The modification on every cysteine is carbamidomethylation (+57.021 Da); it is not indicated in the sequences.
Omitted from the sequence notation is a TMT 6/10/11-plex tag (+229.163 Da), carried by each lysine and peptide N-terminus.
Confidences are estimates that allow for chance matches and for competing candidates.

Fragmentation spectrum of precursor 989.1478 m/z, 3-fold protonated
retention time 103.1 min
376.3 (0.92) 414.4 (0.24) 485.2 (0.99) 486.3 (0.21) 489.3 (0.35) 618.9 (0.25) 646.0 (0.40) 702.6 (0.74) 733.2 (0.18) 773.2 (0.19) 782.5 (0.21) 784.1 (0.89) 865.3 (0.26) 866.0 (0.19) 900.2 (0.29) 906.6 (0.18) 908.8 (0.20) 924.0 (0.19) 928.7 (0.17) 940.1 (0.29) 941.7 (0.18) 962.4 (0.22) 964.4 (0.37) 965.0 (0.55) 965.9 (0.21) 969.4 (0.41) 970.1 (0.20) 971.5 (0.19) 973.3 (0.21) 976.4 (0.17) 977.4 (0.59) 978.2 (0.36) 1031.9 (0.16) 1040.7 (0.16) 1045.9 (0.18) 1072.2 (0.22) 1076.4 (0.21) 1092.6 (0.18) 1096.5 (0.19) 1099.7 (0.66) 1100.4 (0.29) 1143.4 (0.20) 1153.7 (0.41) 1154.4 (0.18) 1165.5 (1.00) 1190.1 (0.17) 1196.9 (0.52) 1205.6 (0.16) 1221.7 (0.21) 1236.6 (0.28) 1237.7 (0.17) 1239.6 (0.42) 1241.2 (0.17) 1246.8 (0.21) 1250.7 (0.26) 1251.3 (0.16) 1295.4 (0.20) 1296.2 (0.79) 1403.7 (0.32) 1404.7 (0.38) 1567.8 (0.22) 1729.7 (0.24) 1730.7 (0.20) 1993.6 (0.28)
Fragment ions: 376.3 y1 | 414.4 b2 | 485.2 b3 | 486.3 b3 13C | 489.3 y2 | 618.9 y8^2 | 646.0 b10^2 | 702.6 b11^2 | 784.1 b12^2 | 865.3 b13^2 | 976.4 y13^2 | 977.4 y6 | 978.2 y6 13C | 1076.4 y7 | 1165.5 b18-H2O^2 | 1190.1 b19-H3PO4^2 | 1236.6 y8 | 1237.7 y8 13C | 1241.2 y18^2 | 1246.8 b20-H3PO4^2 | 1295.4 b20^2 | 1403.7 b11 | 1729.7 b13 | 1730.7 b13 13C
Best candidate: ALAPS[Phospho]PPAEFIYYCVDEDELK
Conf.: almost certain
Formula: C127[13C]8H204N25[15N]2O43PS; Theoretical neutral mass: 2964.4274 Da; Precursor mass error: -2.0 ppm; Intensity explained: 47%; Bond coverage: 11 of 20

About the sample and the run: The sample was obtained from Homo sapiens. The sample was digested using trypsin. The instrument was Orbitrap Fusion Lumos, and the fragmentation method was CID. The fragment scans are low resolution (about ±0.5 m/z).